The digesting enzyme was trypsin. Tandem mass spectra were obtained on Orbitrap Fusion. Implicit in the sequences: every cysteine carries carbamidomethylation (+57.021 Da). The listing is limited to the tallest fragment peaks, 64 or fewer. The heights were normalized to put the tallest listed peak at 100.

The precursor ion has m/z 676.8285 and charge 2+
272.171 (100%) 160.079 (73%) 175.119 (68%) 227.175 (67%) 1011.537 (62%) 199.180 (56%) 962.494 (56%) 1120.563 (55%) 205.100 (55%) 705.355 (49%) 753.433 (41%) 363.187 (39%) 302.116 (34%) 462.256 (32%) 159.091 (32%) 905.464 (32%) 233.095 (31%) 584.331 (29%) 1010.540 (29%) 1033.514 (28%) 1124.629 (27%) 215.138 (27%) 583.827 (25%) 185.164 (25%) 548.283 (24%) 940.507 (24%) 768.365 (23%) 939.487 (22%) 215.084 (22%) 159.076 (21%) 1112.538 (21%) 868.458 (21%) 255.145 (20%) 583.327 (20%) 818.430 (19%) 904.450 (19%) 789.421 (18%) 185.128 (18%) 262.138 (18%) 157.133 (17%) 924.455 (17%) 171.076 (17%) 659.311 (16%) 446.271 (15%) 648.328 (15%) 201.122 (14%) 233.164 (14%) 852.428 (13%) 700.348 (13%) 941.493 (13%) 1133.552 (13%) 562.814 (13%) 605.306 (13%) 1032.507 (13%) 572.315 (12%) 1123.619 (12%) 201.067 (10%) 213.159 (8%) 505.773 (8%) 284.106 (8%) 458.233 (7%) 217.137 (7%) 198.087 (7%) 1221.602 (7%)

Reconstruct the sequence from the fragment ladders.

The precursor at m/z 676.8285 with charge 2+ has a neutral mass of 1351.642 Da.

Start at 19.018 (water plus a proton) and follow the y series from the C-terminus:
y2 262.138: +243.120 = a gap, perhaps D + K, or G + W, or R + S
y3 363.187: +101.049 = T
y4 462.256: +99.069 = V
y5 648.328: +186.072 = W
y6 705.355: +57.027 = G
y7 818.430: +113.075 = L/I
y8 905.464: +87.034 = S
y9 962.494: +57.030 = G
y10 1033.514: +71.020 = A
y11 1120.563: +87.049 = S
y12 1221.602: +101.039 = T
Step from the last y ion to MH+: 131.05 = M

The steps fix MTSAGSLGWVT<gap 243.120>, where a mass stands for residues that they leave open. L = Leu or Ile.

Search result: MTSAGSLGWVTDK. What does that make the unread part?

- DK: calculated 243.122, observed 243.120
Peptide mass: 1351.644 Da (calculated).

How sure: very high, 99%
Identified fragments:
Imm-W	159.091
a2	205.100
b2-H2O	215.084
b2	233.095
y2	262.138
b3-H2O	302.116
y3	363.187
y4	462.256
y5	648.328
y6	705.355
y7	818.430
y8	905.464
y9	962.494
y10	1033.514
y11	1120.563
y12	1221.602
Probably mixed in: LLIAADGIHSALR, charge 2, m/z 675.40; its peaks: y1 175.119, b2 227.175, y4 446.271, y5 583.327, y7 753.433, y8 868.458, y11 1123.619